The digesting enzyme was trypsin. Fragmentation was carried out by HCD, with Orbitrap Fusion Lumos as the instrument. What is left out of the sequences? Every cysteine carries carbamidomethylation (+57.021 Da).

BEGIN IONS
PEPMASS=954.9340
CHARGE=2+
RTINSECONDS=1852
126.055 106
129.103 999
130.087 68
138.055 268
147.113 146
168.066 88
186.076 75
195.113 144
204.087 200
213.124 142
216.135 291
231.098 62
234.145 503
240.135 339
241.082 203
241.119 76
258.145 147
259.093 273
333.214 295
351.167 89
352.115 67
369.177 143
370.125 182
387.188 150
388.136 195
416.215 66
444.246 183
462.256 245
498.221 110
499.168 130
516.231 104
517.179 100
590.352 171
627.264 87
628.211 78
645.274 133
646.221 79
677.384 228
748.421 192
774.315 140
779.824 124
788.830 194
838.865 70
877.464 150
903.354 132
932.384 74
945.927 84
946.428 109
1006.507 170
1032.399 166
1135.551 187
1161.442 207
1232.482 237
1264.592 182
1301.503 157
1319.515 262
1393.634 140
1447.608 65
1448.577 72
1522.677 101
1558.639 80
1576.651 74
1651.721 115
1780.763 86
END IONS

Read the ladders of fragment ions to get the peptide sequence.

The precursor, m/z 954.9340 with charge state 2+, has neutral mass 1907.853 Da.

y ions in order from the C-terminus, measured from water plus a proton (19.018):
y1 147.113: +128.095 = K
y2 234.145: +87.032 = S
y3 333.214: +99.069 = V
y4 462.256: +129.042 = E
y5 590.352: +128.096 = K
y6 677.384: +87.032 = S
y7 748.421: +71.037 = A
y8 877.464: +129.043 = E
y9 1006.507: +129.043 = E
y10 1135.551: +129.044 = E
y11 1264.592: +129.041 = E
y12 1393.634: +129.042 = E
y13 1522.677: +129.043 = E
y14 1651.721: +129.044 = E
y15 1780.763: +129.042 = E
From the last y ion to the intact peptide (MH+): 128.10 = K

The b series goes from the N-terminus, and its starting value is a proton (1.007):
b2 258.145: +257.138 = a gap consistent with E + K, or R + T
b3 387.188: +129.043 = E
b4 516.231: +129.043 = E
b5 645.274: +129.043 = E
b6 774.315: +129.041 = E
b7 903.354: +129.039 = E
b8 1032.399: +129.045 = E
b9 1161.442: +129.043 = E
b10 1232.482: +71.040 = A
b11 1319.515: +87.033 = S
b12 1447.608: +128.093 = K
b13 1576.651: +129.043 = E
Mass difference, last b ion to MH+ minus H2O: 314.20 = a gap of unknown composition

Peptide: KEEEEEEEEASKEVSK | calculated mass: 1907.848 Da.

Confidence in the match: 99%
Fragment annotation:
129.103 → y1-H2O
130.087 → y1-NH3
147.113 → y1
216.135 → y2-H2O
231.098 → int EE-CO
234.145 → y2
240.135 → b2-H2O
241.082 → int EE-H2O
241.119 → b2-NH3
258.145 → b2
259.093 → int EE
333.214 → y3
369.177 → b3-H2O
370.125 → int EEE-H2O
387.188 → b3
388.136 → int EEE
416.215 → int EASK
444.246 → y4-H2O
462.256 → y4
498.221 → b4-H2O
516.231 → b4
517.179 → int EEEE
590.352 → y5
627.264 → b5-H2O
645.274 → b5
677.384 → y6
748.421 → y7
774.315 → b6
779.824 → b13-H2O^2
788.830 → b13^2
877.464 → y8
903.354 → b7
945.927 → precursor-H2O^2
946.428 → precursor-NH3^2
1006.507 → y9
1032.399 → b8
1135.551 → y10
1161.442 → b9
1232.482 → b10
1264.592 → y11
1301.503 → b11-H2O
1319.515 → b11
1393.634 → y12
1447.608 → b12
1522.677 → y13
1558.639 → b13-H2O
1576.651 → b13
1651.721 → y14
1780.763 → y15